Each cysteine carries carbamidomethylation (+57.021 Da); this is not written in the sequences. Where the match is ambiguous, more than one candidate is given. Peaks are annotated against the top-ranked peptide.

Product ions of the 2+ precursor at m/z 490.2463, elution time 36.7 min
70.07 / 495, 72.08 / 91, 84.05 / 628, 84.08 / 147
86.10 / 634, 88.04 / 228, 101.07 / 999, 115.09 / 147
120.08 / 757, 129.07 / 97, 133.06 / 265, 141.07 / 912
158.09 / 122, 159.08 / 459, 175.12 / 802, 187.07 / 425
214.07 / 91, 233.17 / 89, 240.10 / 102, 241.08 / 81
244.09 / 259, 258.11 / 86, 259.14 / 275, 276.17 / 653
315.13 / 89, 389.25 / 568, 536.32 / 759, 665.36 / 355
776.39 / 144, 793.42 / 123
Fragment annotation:
Imm-E-H2O: 84.05
Imm-L/I: 86.10
Imm-D: 88.04
Imm-Q: 101.07
Imm-F: 120.08
y1-NH3: 158.09
a2: 159.08
y1: 175.12
b2: 187.07
int. DQ: 244.09
y2-NH3: 259.14
y2: 276.17
b3: 315.13
y3: 389.25
y4: 536.32
y5: 665.36
y6-NH3: 776.39
y6: 793.42
Call: ADQEFLTR
Match confidence: almost certain
Other candidates: none found
Elemental formula: C42H66N12O15
Mass error: +1.0 ppm
Intensity explained: 76%
Bonds covered: 6 of 7
Order not shown by the fragments: A1-D2

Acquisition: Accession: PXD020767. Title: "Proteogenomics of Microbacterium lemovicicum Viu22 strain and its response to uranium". The sample under study is from Microbacterium sp. LEw-1055. Shotgun proteomics of the bacterium Microbacterium lemovicicum Viu22 exposed to 10 µM uranyl nitrate versus an untreated control, sampled at 30 min, 4 h and 24 h. Proteins were identified against a database derived from the strain's complete genome. Sample details: strain: Viu22. Proteins were cut into peptides with trypsin. The instrument in this experiment was Q Exactive HF.